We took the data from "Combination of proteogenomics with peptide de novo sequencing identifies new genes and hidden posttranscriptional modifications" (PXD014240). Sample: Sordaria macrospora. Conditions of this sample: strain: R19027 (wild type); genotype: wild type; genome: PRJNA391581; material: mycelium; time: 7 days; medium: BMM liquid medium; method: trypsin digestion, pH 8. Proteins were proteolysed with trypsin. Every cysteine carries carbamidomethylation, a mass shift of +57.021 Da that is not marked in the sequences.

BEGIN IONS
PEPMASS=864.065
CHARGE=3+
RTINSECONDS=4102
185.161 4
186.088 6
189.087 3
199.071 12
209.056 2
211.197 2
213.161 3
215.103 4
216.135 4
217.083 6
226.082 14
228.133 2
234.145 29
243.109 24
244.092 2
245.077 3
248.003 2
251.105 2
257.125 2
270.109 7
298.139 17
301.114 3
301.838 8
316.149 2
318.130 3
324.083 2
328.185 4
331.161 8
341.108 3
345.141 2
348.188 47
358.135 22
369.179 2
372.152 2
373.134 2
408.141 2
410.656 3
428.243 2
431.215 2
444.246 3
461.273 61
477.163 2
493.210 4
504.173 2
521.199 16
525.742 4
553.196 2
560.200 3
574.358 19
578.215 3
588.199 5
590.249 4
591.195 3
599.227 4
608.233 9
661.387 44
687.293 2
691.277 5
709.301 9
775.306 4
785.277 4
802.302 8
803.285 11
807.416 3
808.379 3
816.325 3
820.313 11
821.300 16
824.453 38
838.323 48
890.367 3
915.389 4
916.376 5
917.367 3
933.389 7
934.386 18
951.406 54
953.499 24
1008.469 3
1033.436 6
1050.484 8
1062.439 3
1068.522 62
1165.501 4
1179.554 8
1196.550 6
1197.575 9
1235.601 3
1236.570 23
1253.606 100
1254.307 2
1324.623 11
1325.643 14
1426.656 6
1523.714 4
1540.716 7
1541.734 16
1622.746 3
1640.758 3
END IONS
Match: NQDYSTEIVDTAGQDEYSILNSK, secure, 99%
Theoretical neutral mass: 2589.1718 Da
Matched intensity: 81%
Cleavages seen: 18 of 22
Protein match: GTP-binding protein rhb1 (SMACR_07014, A0A8S8ZBU8)
Protein positions: 53-75
Observed mass: 2589.173 Da
Order taken from the database: N1-Q2, T6-E7, G13-Q14, S22-K23
Assignments:
y2: 234.145
y3: 348.188
y4: 461.273
y5: 574.358
y6: 661.387
y7: 824.453
y8: 953.499
y9: 1068.522
y11: 1253.606
y12: 1324.623
y14: 1540.716
b2: 243.109
b3: 358.135
b4: 521.199
b5: 608.233
b7: 838.323
b8: 951.406
b9: 1050.484
b10: 1165.501
y2-H2O: 216.135
y3-NH3: 331.161
y4-NH3: 444.246
y7-NH3: 807.416
y10-NH3: 1179.554
y11-H2O: 1235.601
y11-NH3: 1236.570
y15-NH3: 1622.746
b2-NH3: 226.082
b3-NH3: 341.108
b4-NH3: 504.173
b6-H2O: 691.277
b7-H2O: 820.313
b7-NH3: 821.300
b8-H2O: 933.389
b8-NH3: 934.386
b9-NH3: 1033.436
internal-GQ: 186.088
internal-ST: 189.087
internal-DT-H2O: 199.071
internal-IV: 213.161
internal-VD: 215.103
internal-DT: 217.083
internal-LN: 228.133
internal-QD: 244.092
internal-DE: 245.077
internal-YS: 251.105
internal-AGQ: 257.125
internal-VDT-H2O: 298.139
internal-GQD: 301.114
internal-VDT: 316.149
internal-STE: 318.130
internal-IVD: 328.185
internal-DTAG: 345.141
internal-AGQD: 372.152
internal-QDE: 373.134
internal-DEY: 408.141
internal-STEI: 431.215